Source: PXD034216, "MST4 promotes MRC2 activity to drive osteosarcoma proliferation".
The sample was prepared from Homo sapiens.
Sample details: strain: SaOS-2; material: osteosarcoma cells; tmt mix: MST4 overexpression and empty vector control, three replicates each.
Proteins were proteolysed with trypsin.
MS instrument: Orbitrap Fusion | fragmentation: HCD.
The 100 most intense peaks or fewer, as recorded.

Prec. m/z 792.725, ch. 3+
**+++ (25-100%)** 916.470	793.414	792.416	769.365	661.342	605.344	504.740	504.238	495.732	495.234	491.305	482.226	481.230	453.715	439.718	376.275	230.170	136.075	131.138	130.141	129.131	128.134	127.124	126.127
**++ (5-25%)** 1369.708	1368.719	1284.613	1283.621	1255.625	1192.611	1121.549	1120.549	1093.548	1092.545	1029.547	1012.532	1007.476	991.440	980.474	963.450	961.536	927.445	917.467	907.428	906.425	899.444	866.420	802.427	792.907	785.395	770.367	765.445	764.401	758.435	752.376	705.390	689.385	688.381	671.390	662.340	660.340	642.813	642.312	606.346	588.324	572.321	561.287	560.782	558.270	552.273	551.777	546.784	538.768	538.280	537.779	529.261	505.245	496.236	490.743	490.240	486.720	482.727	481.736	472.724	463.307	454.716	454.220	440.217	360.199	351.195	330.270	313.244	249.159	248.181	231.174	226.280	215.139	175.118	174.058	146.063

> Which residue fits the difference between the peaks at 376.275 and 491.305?
The difference is 115.030, which corresponds to aspartate (D), residue mass 115.027.

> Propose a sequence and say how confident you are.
{"(+42.01)-MDIRPNHTIYINNM(+15.99)NDK(+229.16)": 0.99}

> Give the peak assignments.
376.275: y1; 491.305: y2; 605.344: y3; 752.376: y4; 866.420: y5; 980.474: y6; 174.058: b1; 558.270: b4; 769.365: b6; 906.425: b7; 453.715: b7++; 1007.476: b8; 504.238: b8++; 1120.549: b9; 560.782: b9++; 1283.621: b10; 642.312: b10++; 588.324: y3-NH3; 688.381: y4-CH4SO; 802.427: y5-CH4SO; 916.470: y6-CH4SO; 963.450: y6-NH3; 482.226: y6-NH3++; 1029.547: y7-CH4SO; 538.768: y7-NH3++; 1192.611: y8-CH4SO; 495.234: b8-H2O++; 551.777: b9-H2O++; 146.063: a1; 1255.625: a10; 215.139: internal TI; 136.075: immonium Y; 230.170: cleaved tag; 126.127: reporter ion; 127.124: reporter ion; 128.134: reporter ion; 129.131: reporter ion; 130.141: reporter ion; 131.138: reporter ion; 231.174: cleaved tag iso1; 454.220: b7++ iso1; 482.727: y6-NH3++ iso1; 495.732: b8-H2O++ iso1; 496.236: b8-H2O++ iso2; 504.740: b8++ iso1; 505.245: b8++ iso2; 552.273: b9-H2O++ iso1; 561.287: b9++ iso1; 606.346: y3 iso1; 642.813: b10++ iso1; 689.385: y4-CH4SO iso1; 770.367: b6 iso1; 907.428: b7 iso1; 917.467: y6-CH4SO iso1; 1121.549: b9 iso1

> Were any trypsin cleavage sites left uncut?
Zero.

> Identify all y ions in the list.
y1, y2, y3, y4, y5 and y6.

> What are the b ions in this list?
b1, b4, b6, b7, b8, b9 and b10.

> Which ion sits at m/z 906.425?
mz=906.425; ion=b7; description=the first 7 residues (MDIRPNH), charge 1+